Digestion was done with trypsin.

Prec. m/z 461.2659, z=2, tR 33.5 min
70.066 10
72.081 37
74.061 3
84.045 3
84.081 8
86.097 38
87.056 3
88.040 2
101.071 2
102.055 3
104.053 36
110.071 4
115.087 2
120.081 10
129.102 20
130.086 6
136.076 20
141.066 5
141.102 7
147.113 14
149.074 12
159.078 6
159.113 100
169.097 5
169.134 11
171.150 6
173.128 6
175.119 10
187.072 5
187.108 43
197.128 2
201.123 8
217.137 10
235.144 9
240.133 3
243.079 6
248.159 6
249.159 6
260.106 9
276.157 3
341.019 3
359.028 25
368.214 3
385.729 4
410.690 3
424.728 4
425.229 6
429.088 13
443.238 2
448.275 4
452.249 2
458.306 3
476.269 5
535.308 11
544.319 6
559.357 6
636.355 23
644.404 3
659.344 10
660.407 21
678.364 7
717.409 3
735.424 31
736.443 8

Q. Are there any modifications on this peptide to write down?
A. Modifications to report: none.

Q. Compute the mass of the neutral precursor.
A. In daltons, 920.517, from (m/z − 1.00728) × 2.

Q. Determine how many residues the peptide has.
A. 9 residues long.

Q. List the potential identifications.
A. SVVTSSLTK, very high

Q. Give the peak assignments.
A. 72.081 [imm V], 74.061 [imm T], 84.081 [imm K-17], 86.097 [imm L/I], 129.102 [y1-18], 130.086 [y1-17], 147.113 [y1], 159.113 [a2], 169.097 [b2-18], 173.128 [internal-VT-28], 187.108 [b2], 201.123 [internal-VT], 248.159 [y2], 368.214 [y7^2], 448.275 [y4], 535.308 [y5], 636.355 [y6], 717.409 [y7-18], 735.424 [y7]

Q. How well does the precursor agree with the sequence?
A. We calculate m/z 461.2662, so the error is -0.7 ppm.

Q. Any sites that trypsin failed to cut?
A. The peptide contains none.